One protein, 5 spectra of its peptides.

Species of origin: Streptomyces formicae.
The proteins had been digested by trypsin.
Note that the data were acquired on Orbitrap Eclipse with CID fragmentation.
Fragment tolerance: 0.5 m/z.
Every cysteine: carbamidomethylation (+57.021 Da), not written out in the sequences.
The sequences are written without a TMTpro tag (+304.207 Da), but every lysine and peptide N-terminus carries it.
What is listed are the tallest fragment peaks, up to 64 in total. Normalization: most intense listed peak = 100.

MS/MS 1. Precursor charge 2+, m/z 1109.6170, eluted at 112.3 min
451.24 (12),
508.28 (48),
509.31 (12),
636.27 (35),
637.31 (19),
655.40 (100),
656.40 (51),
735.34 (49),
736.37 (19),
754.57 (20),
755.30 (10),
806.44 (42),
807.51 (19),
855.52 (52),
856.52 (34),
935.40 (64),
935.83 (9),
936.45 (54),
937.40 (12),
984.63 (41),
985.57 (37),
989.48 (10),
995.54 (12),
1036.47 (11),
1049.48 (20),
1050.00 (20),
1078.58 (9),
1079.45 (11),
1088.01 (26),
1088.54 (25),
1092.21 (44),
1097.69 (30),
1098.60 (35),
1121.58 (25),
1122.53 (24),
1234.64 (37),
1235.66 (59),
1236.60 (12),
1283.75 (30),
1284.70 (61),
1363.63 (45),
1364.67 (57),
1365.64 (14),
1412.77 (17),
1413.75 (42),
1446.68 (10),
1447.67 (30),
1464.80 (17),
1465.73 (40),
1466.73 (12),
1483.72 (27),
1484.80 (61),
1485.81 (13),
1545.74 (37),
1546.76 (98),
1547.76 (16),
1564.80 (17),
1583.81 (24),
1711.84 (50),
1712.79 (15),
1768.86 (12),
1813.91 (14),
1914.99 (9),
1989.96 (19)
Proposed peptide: TTEVAEWLETVFGK - 0.99
Fragment annotation: 655.40: y(3), 935.40: b(6), 855.52: y(5), 656.40: y(3)+i, 1711.84: y(12), 735.34: b(4), 508.28: y(2), 1363.63: b(9), 806.44: b(5), 984.63: y(6), 1545.74: b(11)-H2O, 1234.64: b(8), 636.27: b(3), 856.52: y(5)+i, 1283.75: y(8), 1097.69: y(7), 1483.72: y(10), 1121.58: b(7), 754.57: y(4), 807.51: b(5)+i, 1464.80: b(10), 1412.77: y(9), 1564.80: y(11)-H2O, 1712.79: y(12)+i, 509.31: y(2)+i, 451.24: y(1), 1446.68: b(10)-H2O

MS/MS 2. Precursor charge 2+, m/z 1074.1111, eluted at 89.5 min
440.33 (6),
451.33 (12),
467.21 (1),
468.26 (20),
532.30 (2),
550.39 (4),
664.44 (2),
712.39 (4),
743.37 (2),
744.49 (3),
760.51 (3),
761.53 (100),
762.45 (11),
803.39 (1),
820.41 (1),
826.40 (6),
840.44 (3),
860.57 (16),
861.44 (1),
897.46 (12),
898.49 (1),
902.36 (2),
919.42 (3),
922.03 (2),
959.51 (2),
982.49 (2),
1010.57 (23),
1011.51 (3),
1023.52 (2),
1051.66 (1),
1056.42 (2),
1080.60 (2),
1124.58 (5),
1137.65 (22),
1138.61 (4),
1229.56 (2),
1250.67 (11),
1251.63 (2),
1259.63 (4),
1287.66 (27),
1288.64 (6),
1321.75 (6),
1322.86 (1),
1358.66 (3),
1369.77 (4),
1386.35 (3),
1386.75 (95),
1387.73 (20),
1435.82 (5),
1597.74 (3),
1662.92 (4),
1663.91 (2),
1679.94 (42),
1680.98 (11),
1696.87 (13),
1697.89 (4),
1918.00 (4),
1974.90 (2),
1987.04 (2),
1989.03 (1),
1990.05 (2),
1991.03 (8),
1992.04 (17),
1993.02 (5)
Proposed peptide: YPFNALGGYVPNVK - 0.99
Fragment annotation: 761.53: y(4), 1386.75: b(10), 1679.94: y(13), 1287.66: b(9), 1010.57: b(6), 1137.65: y(8), 1387.73: b(10)+i, 468.26: b(1), 860.57: y(5), 1696.87: b(13), 897.46: b(5), 451.33: y(1), 1680.98: y(13)+i, 762.45: y(4)+i, 1250.67: y(9), 1321.75: y(10), 826.40: b(4), 440.33: a(1), 1288.64: b(9)+i, 1124.58: b(8), 1435.82: y(11), 1138.61: y(8)+i, 1697.89: b(13)+i, 1259.63: a(9), 550.39: y(2), 1662.92: y(13)-NH3, 712.39: b(3), 1369.77: b(10)-NH3, 840.44: y(13)²⁺, 1011.51: b(6)+i, 744.49: y(4)-NH3, 1358.66: a(10), 1597.74: b(12), 1023.52: y(6), 664.44: y(3), 1080.60: y(7), 1251.63: y(9)+i, 982.49: a(6), 1663.91: y(13)-NH3+i, 1322.86: y(10)+i, 861.44: y(5)+i, 898.49: b(5)+i

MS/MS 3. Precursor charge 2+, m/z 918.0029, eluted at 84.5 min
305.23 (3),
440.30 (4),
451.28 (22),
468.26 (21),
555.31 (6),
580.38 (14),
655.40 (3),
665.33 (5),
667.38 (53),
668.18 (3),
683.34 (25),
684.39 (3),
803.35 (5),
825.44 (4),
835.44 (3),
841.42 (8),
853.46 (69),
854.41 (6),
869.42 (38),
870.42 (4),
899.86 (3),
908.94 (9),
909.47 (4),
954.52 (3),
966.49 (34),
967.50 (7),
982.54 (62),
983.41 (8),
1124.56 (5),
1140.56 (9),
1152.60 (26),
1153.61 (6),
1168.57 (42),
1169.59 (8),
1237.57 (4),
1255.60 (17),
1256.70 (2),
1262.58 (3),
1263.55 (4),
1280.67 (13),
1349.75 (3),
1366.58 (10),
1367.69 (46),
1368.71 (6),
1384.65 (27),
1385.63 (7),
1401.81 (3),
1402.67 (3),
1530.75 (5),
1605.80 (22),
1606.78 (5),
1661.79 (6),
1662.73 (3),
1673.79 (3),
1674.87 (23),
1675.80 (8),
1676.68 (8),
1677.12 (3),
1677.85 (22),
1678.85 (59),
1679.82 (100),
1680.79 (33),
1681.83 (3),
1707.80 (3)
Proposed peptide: YSQWLWSEK - 0.99
Fragment annotation: 853.46: y(4), 982.54: b(5), 667.38: y(3), 1367.69: y(8), 1168.57: b(6), 869.42: b(4), 966.49: y(5), 1384.65: b(8), 1152.60: y(6), 683.34: b(3), 451.28: y(1), 468.26: b(1), 1255.60: b(7), 580.38: y(2), 1280.67: y(7), 1366.58: b(8)-H2O, 1140.56: a(6), 908.94: precursor-H2O²⁺, 1169.59: b(6)+i, 841.42: a(4), 983.41: b(5)+i, 967.50: y(5)+i, 1385.63: b(8)+i, 854.41: y(4)+i, 1153.61: y(6)+i, 1368.71: y(8)+i, 555.31: b(2), 665.33: b(3)-H2O, 870.42: b(4)+i, 1237.57: b(7)-H2O, 440.30: a(1), 1263.55: y(7)-NH3, 954.52: a(5), 835.44: y(4)-H2O, 1349.75: y(8)-H2O, 655.40: a(3), 1262.58: y(7)-H2O, 1256.70: b(7)+i

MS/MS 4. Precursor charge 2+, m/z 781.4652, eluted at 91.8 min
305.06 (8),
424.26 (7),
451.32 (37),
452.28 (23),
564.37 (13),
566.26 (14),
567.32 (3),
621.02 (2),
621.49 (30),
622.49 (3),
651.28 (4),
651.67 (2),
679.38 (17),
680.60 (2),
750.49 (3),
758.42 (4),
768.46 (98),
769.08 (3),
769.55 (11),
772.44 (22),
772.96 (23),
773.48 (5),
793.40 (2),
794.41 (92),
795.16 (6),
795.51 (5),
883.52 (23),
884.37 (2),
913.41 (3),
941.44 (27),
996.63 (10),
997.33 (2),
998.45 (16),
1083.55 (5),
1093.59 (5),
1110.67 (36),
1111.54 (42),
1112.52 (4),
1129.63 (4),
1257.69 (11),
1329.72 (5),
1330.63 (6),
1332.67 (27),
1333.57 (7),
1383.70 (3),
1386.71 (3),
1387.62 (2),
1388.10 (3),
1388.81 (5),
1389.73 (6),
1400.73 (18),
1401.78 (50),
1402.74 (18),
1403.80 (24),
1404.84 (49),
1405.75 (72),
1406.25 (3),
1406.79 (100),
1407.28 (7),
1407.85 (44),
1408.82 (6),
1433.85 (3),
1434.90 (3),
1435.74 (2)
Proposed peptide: FNLDFGLK - 0.99
Fragment annotation: 768.46: y(4), 794.41: b(4), 1111.54: b(7), 451.32: y(1), 1110.67: y(7), 621.49: y(3), 941.44: b(5), 883.52: y(5), 452.28: b(1), 772.44: precursor-H2O²⁺, 679.38: b(3), 998.45: b(6), 566.26: b(2), 564.37: y(2), 996.63: y(6), 424.26: a(1), 1083.55: a(7), 1112.52: b(7)+i, 622.49: y(3)+i, 567.32: b(2)+i, 750.49: y(4)-H2O, 884.37: y(5)+i

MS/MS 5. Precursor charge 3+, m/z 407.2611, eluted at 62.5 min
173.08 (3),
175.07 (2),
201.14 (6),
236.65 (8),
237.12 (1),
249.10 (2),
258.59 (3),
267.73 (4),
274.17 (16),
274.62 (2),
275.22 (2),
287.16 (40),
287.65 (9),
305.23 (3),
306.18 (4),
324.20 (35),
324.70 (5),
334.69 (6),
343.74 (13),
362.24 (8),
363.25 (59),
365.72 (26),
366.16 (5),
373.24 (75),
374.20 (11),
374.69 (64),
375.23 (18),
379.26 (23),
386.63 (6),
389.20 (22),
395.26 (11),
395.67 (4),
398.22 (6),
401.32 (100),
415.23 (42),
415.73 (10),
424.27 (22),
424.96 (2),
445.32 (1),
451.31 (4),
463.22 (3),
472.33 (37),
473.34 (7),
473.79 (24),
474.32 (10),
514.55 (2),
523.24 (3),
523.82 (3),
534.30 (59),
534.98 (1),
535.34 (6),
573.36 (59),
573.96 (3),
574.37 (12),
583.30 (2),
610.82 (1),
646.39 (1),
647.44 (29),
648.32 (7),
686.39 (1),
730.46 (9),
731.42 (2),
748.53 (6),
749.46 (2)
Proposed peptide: GTAITVVVR - 0.99
Fragment annotation: 401.32: precursor-H2O³⁺, 373.24: y(3), 374.69: b(5)²⁺, 573.36: y(5), 534.30: b(3), 415.23: b(6)-H2O²⁺, 287.16: y(5)²⁺, 472.33: y(4), 324.20: b(4)²⁺, 647.44: b(4), 365.72: b(5)-H2O²⁺, 473.79: b(7)²⁺, 379.26: y(7)²⁺, 424.27: b(6)²⁺, 274.17: y(2), 343.74: y(6)²⁺, 374.20: y(3)+i, 730.46: b(5)-H2O, 236.65: y(4)²⁺, 362.24: b(1), 648.32: b(4)+i, 473.34: y(4)+i, 748.53: b(5), 463.22: b(2), 175.07: y(1), 749.46: b(5)+i, 731.42: b(5)-H2O+i

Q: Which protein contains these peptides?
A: Aminopeptidase N (KY5_7107c, A0A291QL00).

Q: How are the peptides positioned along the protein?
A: FNLDFGLK (81-88), GTAITVVVR (120-128), TTEVAEWLETVFGK (261-274), YPFNALGGYVPNVK (275-288), YSQWLWSEK (345-353).

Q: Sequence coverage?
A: The coverage comes to 54 of 505 residues, or 11%.